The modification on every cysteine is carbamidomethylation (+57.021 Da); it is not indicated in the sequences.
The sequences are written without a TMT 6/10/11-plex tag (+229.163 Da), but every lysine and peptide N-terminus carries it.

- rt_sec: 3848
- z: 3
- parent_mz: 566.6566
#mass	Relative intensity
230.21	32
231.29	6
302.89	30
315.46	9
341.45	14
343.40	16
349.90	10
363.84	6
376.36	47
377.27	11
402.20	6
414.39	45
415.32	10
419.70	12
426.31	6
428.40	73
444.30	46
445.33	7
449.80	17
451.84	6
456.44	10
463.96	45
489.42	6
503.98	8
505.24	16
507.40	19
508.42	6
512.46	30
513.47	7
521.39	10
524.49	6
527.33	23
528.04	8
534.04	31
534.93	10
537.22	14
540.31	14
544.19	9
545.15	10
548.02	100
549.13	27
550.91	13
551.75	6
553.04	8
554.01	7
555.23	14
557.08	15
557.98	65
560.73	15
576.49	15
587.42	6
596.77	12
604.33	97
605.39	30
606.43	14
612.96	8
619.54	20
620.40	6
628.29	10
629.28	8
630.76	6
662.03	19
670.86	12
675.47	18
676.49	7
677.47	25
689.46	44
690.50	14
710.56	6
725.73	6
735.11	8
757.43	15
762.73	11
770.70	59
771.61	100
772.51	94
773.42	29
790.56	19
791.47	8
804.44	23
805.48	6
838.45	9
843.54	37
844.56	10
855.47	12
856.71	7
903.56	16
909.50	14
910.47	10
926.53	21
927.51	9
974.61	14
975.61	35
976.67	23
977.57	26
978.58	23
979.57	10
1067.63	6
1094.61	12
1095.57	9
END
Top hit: GRPWEAPAPMK
Confidence in the match: very high, 99%
Alternative assignments: none
Molecular formula: C72[13C]8H126N18[15N]2O18S
Error: -0.5 ppm
Matched intensity: 34%
Taxon: Homo sapiens
Measured neutral mass: 1696.948 Da
Stretches of unproven order: G1-R2
Matched peaks:
y3²⁺ 302.89
b4²⁺ 363.84
y1 376.36
y1+i 377.27
b2-NH3 426.31
b5²⁺ 428.40
b6²⁺ 463.96
y2-H2O 489.42
y2 507.40
y2+i 508.42
b7²⁺ or a3 512.46
b3 540.31
b8²⁺ 548.02
y3 604.33
y3+i 605.39
y9²⁺ 628.29
b10²⁺ 662.03
y4 675.47
y4+i 676.49
y6 843.54
y6+i 844.56
b5 855.47
b6 926.53
b6+i 927.51
b8 1094.61
b8+i 1095.57

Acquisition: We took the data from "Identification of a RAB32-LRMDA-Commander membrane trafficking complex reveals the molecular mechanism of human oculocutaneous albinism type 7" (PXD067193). The specimen is from Homo sapiens. Recorded for this sample: material: GFP-trap pulldown from cultured cells; treatment: GFP-trap pull-down; method: TMT 10plex, high-pH fractionated, SPS-MS3, Proteome Discoverer result file. For digestion, trypsin was used. Which fragmentation method? CID. Low-resolution MS/MS; allow 0.5 m/z on fragment masses.